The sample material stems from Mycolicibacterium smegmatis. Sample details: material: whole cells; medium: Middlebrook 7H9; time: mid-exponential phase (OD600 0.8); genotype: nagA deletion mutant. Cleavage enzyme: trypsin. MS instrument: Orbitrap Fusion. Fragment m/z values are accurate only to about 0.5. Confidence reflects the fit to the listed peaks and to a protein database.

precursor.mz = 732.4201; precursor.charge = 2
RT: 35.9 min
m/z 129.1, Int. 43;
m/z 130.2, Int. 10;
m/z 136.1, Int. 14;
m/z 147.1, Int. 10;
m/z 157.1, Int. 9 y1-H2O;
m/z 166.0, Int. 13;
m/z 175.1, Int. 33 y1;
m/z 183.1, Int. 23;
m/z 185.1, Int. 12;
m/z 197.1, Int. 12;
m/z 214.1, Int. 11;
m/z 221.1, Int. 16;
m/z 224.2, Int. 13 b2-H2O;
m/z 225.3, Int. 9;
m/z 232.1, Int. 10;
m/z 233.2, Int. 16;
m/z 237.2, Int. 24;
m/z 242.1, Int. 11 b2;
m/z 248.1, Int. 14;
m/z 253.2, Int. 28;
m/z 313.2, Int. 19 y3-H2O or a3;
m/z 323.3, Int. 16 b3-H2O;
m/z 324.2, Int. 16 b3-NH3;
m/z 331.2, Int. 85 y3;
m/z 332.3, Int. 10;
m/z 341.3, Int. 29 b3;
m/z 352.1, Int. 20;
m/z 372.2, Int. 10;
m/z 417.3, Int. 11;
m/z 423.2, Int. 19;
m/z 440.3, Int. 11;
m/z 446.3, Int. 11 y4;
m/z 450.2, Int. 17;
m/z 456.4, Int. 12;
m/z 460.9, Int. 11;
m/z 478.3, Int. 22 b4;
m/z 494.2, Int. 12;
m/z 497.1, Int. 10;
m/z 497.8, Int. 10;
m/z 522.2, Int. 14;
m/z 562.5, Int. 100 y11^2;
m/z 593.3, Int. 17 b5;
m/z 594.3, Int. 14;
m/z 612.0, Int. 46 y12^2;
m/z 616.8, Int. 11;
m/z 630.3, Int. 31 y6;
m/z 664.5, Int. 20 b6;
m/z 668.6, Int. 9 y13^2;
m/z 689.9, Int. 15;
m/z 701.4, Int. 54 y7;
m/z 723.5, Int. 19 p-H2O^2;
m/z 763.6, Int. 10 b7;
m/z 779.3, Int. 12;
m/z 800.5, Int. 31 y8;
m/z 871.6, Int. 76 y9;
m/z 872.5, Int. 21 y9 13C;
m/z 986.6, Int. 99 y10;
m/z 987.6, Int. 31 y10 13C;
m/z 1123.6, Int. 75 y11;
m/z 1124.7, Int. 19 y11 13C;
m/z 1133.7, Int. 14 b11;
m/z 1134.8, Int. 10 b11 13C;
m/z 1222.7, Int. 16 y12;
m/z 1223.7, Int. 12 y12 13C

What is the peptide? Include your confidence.
KIVHDAVAAIDGVR
Probability correct: 0.98

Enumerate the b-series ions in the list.
b2, b3, b4, b5, b6, b7 and b11.

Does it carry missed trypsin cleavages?
The enzyme failed to cut after K1, giving a count of 1.

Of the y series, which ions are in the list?
y1, y3, y4, y6, y7, y8, y9, y10, y11, y12 and y13.

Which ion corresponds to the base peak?
Assignment for m/z 562.5: y11^2, i.e. the last 11 residues (HDAVAAIDGVR), charge 2+.